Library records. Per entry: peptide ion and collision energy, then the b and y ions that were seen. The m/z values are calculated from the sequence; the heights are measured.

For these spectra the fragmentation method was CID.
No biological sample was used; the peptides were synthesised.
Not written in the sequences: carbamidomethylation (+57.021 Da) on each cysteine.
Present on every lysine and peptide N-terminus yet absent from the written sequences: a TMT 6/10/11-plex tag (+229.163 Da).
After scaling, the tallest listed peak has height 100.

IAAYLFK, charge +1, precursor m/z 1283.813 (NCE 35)
376.276 (16) y1
414.291 (29) b2
485.328 (64) b3
523.344 (52) y2
636.428 (36) y3
648.392 (100) b4
761.476 (88) b5
799.492 (32) y4
870.529 (23) y5
908.544 (36) b6
941.566 (42) y6

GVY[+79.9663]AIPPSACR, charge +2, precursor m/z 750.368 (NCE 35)
287.192 (4) b1
335.150 (2) y2
386.260 (5) b2
400.708 (1) y7(2+)
406.187 (2) y3
493.219 (2) y4
590.271 (6) y5
607.275 (9) y10(2+)
629.290 (5) b3
687.324 (100) y6
700.327 (17) b4
800.408 (3) y7
813.411 (74) b5
871.445 (4) y8
910.464 (2) b6
1114.475 (5) y9
1213.544 (4) y10
1325.616 (3) b10

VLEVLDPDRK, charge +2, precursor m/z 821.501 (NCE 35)
329.239 (5) b1
376.276 (9) y1
442.323 (4) b2
532.377 (25) y2
536.322 (2) y7(2+)
571.365 (11) b3
657.385 (1) y9(2+)
670.434 (9) b4
744.457 (100) y4
783.518 (7) b5
859.484 (3) y5
898.545 (96) b6
972.568 (3) y6
1071.636 (4) y7
1110.624 (16) b8
1200.679 (2) y8
1266.725 (6) b9
1313.763 (4) y9

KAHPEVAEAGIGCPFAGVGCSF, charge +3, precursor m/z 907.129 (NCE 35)
398.266 (3) b3(2+)
413.149 (2) y3
470.170 (3) y4
511.313 (4) b5(2+)
560.848 (3) b6(2+)
569.239 (2) y5
587.428 (1) b1
596.366 (6) b7(2+)
626.260 (15) y6
660.887 (14) b8(2+)
696.406 (12) b9(2+)
697.297 (19) y7
724.917 (26) b10(2+)
781.459 (34) b11(2+)
795.524 (6) b3
809.969 (21) b12(2+)
844.366 (46) y8
889.985 (38) b13(2+)
938.511 (1) b14(2+)
941.419 (33) y9
1012.045 (50) b15(2+)
1047.564 (88) b16(2+)
1066.980 (2) y21(2+)
1076.075 (31) b17(2+)
1101.449 (4) y10
1120.688 (1) b6
1125.609 (100) b18(2+)
1154.120 (20) b19(2+)
1158.471 (13) y11
1191.725 (1) b7
1234.135 (1) b20(2+)
1271.555 (1) y12
1320.768 (1) b8
1328.576 (3) y13
1399.613 (2) y14